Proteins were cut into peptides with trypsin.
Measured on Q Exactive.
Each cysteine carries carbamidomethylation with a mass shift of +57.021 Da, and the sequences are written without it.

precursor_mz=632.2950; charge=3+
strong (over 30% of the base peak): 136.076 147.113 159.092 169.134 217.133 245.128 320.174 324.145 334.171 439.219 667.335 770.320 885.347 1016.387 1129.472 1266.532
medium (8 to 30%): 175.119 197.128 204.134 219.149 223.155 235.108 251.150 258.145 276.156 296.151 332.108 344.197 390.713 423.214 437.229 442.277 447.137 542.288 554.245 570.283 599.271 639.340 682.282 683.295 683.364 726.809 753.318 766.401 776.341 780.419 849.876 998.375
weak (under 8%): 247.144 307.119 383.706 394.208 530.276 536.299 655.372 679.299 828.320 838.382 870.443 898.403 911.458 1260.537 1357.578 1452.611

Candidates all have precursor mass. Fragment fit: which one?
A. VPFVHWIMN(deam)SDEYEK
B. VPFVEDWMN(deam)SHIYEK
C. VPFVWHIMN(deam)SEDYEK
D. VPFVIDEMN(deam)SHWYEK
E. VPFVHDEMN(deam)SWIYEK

C
Matching the b and y ions to the spectrum gives 17 for A, 10 for B, 19 for C, 10 for D and 10 for E.

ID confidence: 0.99
Identified fragments: y1 = 147.113, y2 = 276.156, y3 = 439.219, y4 = 554.245, y5 = 683.295, y6 = 770.320, y7 = 885.347, y8 = 1016.387, y9 = 1129.472, y10 = 1266.532, y11 = 1452.611, y11++ = 726.809, y12++ = 776.341, y13++ = 849.876, y14++ = 898.403, y14+++ = 599.271, b2 = 197.128, b3 = 344.197, b6 = 766.401, b6++ = 383.706, y2-H2O = 258.145, y8-H2O = 998.375, a2 = 169.134, int(PF-CO) = 217.133, int(FV-CO) = 219.149, int(HI-CO) = 223.155, int(PF) = 245.128, int(FV) = 247.144, int(HI) = 251.150, int(WH-CO) = 296.151, int(WH) = 324.145, int(N(deam)SE) = 332.108, int(VWH) = 423.214, int(WHI) = 437.229, int(N(deam)SED) = 447.137, int(PFVW) = 530.276, int(VWHI) = 536.299, int(FVWH) = 570.283, int(PFVWH) = 667.335, int(PFVWHI) = 780.419, imm(Y) = 136.076, imm(W) = 159.092